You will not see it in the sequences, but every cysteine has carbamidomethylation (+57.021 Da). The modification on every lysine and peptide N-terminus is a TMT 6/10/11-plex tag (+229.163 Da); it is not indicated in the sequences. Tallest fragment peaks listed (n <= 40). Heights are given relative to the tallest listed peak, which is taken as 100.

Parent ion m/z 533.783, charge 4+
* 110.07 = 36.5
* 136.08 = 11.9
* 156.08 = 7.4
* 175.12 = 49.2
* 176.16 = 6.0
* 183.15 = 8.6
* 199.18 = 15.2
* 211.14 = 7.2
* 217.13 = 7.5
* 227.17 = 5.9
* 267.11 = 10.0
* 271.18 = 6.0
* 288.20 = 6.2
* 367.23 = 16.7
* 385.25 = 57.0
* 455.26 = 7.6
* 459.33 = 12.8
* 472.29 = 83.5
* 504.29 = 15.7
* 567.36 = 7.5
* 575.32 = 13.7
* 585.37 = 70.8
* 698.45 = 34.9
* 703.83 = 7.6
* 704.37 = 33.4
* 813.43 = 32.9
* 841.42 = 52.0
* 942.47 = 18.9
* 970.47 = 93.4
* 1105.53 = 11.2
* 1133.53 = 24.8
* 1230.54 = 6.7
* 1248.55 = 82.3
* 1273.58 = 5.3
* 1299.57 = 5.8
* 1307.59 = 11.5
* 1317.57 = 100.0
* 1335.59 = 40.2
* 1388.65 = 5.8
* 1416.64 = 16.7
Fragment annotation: {"y1 +R": 175.12, "y2 +L": 288.20, "y3 +P": 385.25, "y4 +S": 472.29, "y5 +L": 585.37, "y6 +L": 698.45, "b1 +H": 367.23, "b2 +H": 504.29, "b3 +A": 575.32, "b4 +E": 704.37, "b5 +H": 841.42, "b6 +E": 970.47, "b7 +Y": 1133.53, "b8 +D": 1248.55, "b9 +S": 1335.59, "y2-NH3": 271.18, "y4-NH3": 455.26, "y5-H2O": 567.36, "b8-H2O": 1230.54, "b9-H2O": 1317.57, "b10-H2O": 1416.64, "a5": 813.43, "a6": 942.47, "a7": 1105.53, "a9": 1307.59, "PL-CO internal": 183.15, "LL-CO internal": 199.18, "PL internal": 211.14, "LL internal": 227.17, "EH internal": 267.11, "Imm-H": 110.07, "Imm-Y": 136.08}
Peptide candidates: {"HHAEHEYDSVLLSPLR": "99%"}
PTMs: only the fixed ones; Elemental formula: C92[13C]4H147N26[15N]O28; Share of listed intensity explained: 94%; Cleavages seen: 15 of 15; Species: Nematostella vectensis; Neutral mass: 2131.103 Da

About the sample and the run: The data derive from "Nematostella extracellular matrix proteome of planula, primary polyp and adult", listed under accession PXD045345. The sample material stems from Nematostella vectensis. The sample: material: decellularized mesoglea (extracellular matrix). The digest was prepared with trypsin. Instrument of acquisition: Q Exactive.